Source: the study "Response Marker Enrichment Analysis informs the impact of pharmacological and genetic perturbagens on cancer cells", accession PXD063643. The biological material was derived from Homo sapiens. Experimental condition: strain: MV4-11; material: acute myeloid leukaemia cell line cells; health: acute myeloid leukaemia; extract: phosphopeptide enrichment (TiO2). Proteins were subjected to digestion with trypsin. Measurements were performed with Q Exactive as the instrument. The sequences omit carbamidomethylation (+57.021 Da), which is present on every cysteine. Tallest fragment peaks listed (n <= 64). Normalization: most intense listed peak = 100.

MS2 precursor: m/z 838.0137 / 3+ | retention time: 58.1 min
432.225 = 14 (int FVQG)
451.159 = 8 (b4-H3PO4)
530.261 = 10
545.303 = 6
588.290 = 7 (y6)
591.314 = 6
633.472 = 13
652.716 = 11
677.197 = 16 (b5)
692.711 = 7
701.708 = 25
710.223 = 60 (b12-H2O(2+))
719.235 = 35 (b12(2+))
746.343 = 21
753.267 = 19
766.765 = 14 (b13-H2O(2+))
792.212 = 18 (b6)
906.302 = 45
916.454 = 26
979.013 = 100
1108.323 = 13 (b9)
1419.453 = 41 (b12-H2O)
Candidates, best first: {"HDS(ph)EQDNSDNNTIFVQGLGENV": 0.85}
Modifications: phosphorylation on S3
Formula: C99H151N30O45P
Monoisotopic mass: 2511.0187 Da
Error: +0.2 ppm
Intensity explained: 44%
Backbone bonds with an ion: 5 of 21
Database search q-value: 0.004
Protein: RNA-binding protein FUS (FUS, P35637)
Observed mass: 2511.019 Da
Peptide ends: one end was not made by the enzyme
Order taken from the database: H1-Q5, N7-D9, N10-T12, I13-Q16, G17-V22